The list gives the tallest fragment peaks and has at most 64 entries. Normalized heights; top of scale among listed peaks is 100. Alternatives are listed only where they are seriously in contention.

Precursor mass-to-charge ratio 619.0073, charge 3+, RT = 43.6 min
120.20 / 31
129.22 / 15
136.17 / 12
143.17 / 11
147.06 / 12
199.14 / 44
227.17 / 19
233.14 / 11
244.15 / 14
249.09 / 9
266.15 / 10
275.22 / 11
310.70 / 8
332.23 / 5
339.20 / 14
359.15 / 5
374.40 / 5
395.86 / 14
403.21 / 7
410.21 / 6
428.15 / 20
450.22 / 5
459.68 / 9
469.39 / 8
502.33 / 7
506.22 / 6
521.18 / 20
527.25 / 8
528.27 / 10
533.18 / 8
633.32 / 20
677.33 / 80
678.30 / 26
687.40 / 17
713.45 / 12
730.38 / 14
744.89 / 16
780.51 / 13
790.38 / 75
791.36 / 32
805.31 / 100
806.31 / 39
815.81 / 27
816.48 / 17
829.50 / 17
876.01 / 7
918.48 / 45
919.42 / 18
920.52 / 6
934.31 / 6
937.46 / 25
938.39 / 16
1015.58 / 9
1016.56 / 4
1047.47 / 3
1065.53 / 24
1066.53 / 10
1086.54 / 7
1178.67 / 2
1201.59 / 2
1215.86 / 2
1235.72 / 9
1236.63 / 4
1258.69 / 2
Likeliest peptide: KHQIAAVGLFLGDGDSVK (0.90)
PTMs: none; Chemical formula: C83H135N23O25; Calculated mass: 1853.9999 Da; Mass error: +0.1 ppm; Bonds covered: 7 of 17; Order not shown by the fragments: K1-H2, Q3-G8, D13-V17
What each peak is:
- b16^2 or b8, 805.31
- y7, 677.33
- y8, 790.38
- b9, 918.48
- y8 isotope, 791.36
- imm F, 120.20
- y7 isotope, 678.30
- y9, 937.46
- b10, 1065.53
- b9 isotope, 919.42
- y9 isotope, 938.39
- y8^2, 395.86
- b7-H2O, 730.38
- y7^2, 339.20
- y1, 147.06
- b10 isotope, 1066.53
- b2, 266.15
- b9^2, 459.68
- b2-NH3, 249.09
- b12, 1235.72
- y9^2, 469.39
- b10^2, 533.18
- y6^2, 310.70
- b8^2, 403.21
- b12 isotope, 1236.63
- b11, 1178.67

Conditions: The proteins were cleaved with trypsin. For these measurements the instrument was Orbitrap Fusion and fragmentation was done by HCD. Fragment masses are of low resolution, good to about 0.5 m/z.